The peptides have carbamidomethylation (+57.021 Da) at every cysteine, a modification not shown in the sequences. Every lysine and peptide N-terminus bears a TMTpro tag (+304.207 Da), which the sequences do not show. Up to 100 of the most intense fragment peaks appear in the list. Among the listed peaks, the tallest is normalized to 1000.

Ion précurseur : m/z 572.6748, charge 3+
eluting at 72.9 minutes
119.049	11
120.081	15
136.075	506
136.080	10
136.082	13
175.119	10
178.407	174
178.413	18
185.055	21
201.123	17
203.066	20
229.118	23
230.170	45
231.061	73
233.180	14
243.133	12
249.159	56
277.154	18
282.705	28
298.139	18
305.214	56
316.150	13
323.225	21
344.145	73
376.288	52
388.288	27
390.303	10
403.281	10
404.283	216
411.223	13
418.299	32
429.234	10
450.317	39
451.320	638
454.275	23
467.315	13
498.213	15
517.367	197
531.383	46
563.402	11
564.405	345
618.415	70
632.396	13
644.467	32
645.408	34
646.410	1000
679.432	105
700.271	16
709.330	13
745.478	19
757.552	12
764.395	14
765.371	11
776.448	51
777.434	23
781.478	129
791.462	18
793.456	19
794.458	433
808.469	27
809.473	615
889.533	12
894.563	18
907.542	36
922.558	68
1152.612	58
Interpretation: VLEYLN[Deamidated]DLK (secure, 99%)
Modifications: deamidation on N6
Elemental formula: C67[13C]14H132N12[15N]4O23
Monoisotopic mass: 1715.0002 Da
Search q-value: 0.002
Protein: Multiple inositol polyphosphate phosphatase 1 (MINPP1, Q9UNW1)
Organism: Homo sapiens
Precursor neutral mass: 1715.003 Da
Marked peaks: 451.320 = y_1, 564.405 = y_2, 282.705 = y_2^2, 679.432 = y_3, 794.458 = y_4, 907.542 = y_5, 454.275 = y_5^2, 404.283 = b_1, 517.367 = b_2, 646.410 = b_3, 809.473 = b_4, 922.558 = b_5, 1152.612 = b_7, 776.448 = y_4-H2O, 777.434 = y_4-NH3, 889.533 = y_5-H2O, 791.462 = b_4-H2O, 376.288 = a_1, 618.415 = a_3, 781.478 = a_4, 894.563 = a_5, 201.123 = LN[Deamidated]-CO internal, 203.066 = N[Deamidated]D-CO internal, 229.118 = LN[Deamidated] internal, 231.061 = N[Deamidated]D internal, 243.133 = LE internal, 249.159 = YL-CO internal, 277.154 = YL internal, 344.145 = LN[Deamidated]D internal, 136.075 = immonium Y, 305.214 = whole tag

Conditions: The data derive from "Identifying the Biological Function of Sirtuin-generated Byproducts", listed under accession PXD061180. The specimen is from Homo sapiens. Conditions of this sample: strain: HCT116; material: cell lysate; extract: soluble fraction after 48-58 °C heat gradient; multiplexed treatments: water control, O-acetyl-ADP-ribose, ADP-ribose, nicotinamide, NAD, AMP (1 mM each). The sample was digested using trypsin. The fragmentation method was HCD, and the measurements were made on Orbitrap Fusion Lumos.